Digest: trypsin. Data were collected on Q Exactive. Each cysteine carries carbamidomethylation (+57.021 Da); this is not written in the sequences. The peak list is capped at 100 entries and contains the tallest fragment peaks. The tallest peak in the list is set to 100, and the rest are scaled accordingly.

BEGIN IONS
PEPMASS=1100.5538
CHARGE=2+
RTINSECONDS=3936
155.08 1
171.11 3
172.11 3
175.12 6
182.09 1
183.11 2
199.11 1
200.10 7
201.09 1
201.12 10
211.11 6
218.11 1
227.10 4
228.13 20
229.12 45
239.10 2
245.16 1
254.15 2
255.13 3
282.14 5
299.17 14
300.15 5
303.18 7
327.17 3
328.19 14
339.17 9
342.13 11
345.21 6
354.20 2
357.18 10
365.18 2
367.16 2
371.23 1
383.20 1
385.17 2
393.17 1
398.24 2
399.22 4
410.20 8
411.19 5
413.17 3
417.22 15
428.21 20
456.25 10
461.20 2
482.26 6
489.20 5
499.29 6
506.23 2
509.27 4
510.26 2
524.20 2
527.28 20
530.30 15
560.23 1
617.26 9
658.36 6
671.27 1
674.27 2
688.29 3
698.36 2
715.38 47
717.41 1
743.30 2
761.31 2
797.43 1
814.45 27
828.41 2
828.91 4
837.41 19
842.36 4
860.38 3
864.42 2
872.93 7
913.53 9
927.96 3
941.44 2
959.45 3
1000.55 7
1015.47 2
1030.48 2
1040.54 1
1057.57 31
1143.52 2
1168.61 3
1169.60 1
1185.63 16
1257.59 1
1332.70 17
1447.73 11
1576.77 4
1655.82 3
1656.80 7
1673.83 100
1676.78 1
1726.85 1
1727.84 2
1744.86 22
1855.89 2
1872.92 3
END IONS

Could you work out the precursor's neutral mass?
Applying (m/z − 1.00728) × 2 yields 2199.093 Da.

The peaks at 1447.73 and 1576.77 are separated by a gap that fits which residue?
That is a gap of 129.04, so it matches glutamate (E) (residue mass 129.04).

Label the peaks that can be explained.
175.12	y(1)
303.18	y(2)
417.22	y(3)
530.30	y(4)
658.36	y(5)
715.38	y(6)
814.45	y(7)
913.53	y(8)
1000.55	y(9)
1057.57	y(10)
1185.63	y(11)
1332.70	y(12)
1447.73	y(13)
1576.77	y(14)
1673.83	y(15)
837.41	y(15)^2
1744.86	y(16)
872.93	y(16)^2
1872.92	y(17)
229.12	b(2)
328.19	b(3)
456.25	b(4)
527.28	b(5)
1015.47	b(9)
1143.52	b(10)
698.36	y(6)-NH3
797.43	y(7)-NH3
1040.54	y(10)-NH3
1168.61	y(11)-NH3
1655.82	y(15)-H2O
1656.80	y(15)-NH3
828.41	y(15)-H2O^2
828.91	y(15)-NH3^2
1726.85	y(16)-H2O
1727.84	y(16)-NH3
864.42	y(16)-NH3^2
1855.89	y(17)-NH3
927.96	y(17)-H2O^2
211.11	b(2)-H2O
509.27	b(5)-H2O
510.26	b(5)-NH3
201.12	a(2)
499.29	a(5)
172.11	internal QA-CO
199.11	internal PE-CO
200.10	internal QA
227.10	internal PE
228.13	internal VQ
299.17	internal VQA
339.17	internal EVQ-H2O
342.13	internal PED
357.18	internal EVQ
398.24	internal VGQL
413.17	internal APED
428.21	internal EVQA
489.20	internal PEDF
617.26	internal PEDFQ

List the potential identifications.
VEVQAPEDFQGSVVGQLNQR
Confidence: 99%
Runners-up: nothing close

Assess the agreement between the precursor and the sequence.
The deviation from the calculated m/z of 1100.5533 is +0.5 ppm.